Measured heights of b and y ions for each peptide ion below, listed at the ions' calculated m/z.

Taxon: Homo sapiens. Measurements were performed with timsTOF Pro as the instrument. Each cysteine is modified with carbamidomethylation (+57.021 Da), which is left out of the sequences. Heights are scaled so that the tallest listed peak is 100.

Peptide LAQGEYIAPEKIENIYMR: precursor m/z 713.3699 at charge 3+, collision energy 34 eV
469.223 17 y3
499.251 44 b5
582.307 30 y4
646.837 62 y10^2
662.314 25 b6
682.356 100 y11^2
696.350 54 y5
738.898 15 y12^2
820.429 58 y13^2
825.392 52 y6
884.951 52 y14^2
913.461 43 y15^2
938.476 38 y7
977.491 57 y16^2
1292.667 31 y10
1556.796 5 b14

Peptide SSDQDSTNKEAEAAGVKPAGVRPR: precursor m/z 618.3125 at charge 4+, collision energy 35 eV
376.730 37 y7^2
518.822 61 y10^2
527.341 14 y4
554.341 71 y11^2
584.363 42 y5
589.859 29 y12^2
654.381 44 y13^2
689.899 100 y14^2
752.453 24 y7
754.421 27 y15^2
818.468 32 y16^2
875.490 22 y17^2
979.616 22 y9
1027.043 31 y20^2
1036.637 21 y10

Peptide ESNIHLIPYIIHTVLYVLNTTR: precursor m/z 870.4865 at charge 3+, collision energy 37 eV
581.268 38 b5
604.341 64 y5
647.364 49 b11^2
658.870 100 y11^2
694.352 84 b6
715.412 89 y12^2
766.417 78 b13^2
807.436 44 b7
872.493 57 b15^2
958.554 60 y16^2
979.557 30 y8
1078.625 43 y9
1083.625 60 y18^2
1179.673 35 y10

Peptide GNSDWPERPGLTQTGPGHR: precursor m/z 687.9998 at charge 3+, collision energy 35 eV
312.178 60 y2
427.217 84 y8^2
523.274 78 y5
624.321 70 y6
751.895 50 y14^2
752.380 69 y7
844.934 100 y15^2
853.427 57 y8
902.448 76 y16^2

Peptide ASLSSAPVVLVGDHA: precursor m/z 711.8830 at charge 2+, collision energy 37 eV
359.193 84 b4
399.162 45 y4
517.262 38 b6
611.315 40 y6
713.383 100 b8
906.504 18 y9
977.541 31 y10
1151.605 66 y12